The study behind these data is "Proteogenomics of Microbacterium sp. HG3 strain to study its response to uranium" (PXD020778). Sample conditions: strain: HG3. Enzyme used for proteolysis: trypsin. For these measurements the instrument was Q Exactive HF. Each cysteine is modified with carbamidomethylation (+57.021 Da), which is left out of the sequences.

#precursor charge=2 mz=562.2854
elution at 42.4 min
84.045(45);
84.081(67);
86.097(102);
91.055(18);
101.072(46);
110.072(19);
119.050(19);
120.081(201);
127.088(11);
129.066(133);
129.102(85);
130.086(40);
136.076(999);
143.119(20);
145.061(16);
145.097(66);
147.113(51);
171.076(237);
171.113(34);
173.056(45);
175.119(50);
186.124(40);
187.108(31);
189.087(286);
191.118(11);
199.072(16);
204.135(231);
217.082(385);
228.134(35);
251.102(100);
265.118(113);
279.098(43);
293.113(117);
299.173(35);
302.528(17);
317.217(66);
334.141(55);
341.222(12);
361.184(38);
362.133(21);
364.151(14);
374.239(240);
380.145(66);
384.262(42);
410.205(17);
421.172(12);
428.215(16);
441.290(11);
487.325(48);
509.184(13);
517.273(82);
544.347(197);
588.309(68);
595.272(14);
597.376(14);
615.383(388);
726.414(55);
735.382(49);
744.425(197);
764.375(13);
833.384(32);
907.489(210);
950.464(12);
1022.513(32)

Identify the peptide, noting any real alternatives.
TDYEAGIGLGK, probability 0.99

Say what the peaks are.
mz,ion
84.045,imm(E-H2O)
84.081,imm(K-NH3)
86.097,imm(L/I)
101.072,internal AG-CO
129.066,internal AG
129.102,y1-H2O+
130.086,y1-NH3+
136.076,imm(Y)
143.119,internal GI-CO
147.113,y1+
171.113,internal GI
186.124,y2-H2O+
187.108,y2-NH3+
189.087,a2+
199.072,b2-H2O+
204.135,y2+
217.082,b2+
228.134,internal GIG
251.102,internal DY-CO
265.118,internal YE-CO
279.098,internal DY
293.113,internal YE
299.173,internal AGIG
317.217,y3+
362.133,b3-H2O+
364.151,internal YEA
374.239,y4+
380.145,b3+
421.172,internal YEAG
487.325,y5+
509.184,b4+
544.347,y6+
615.383,y7+
726.414,y8-H2O+
744.425,y8+
907.489,y9+
1022.513,y10+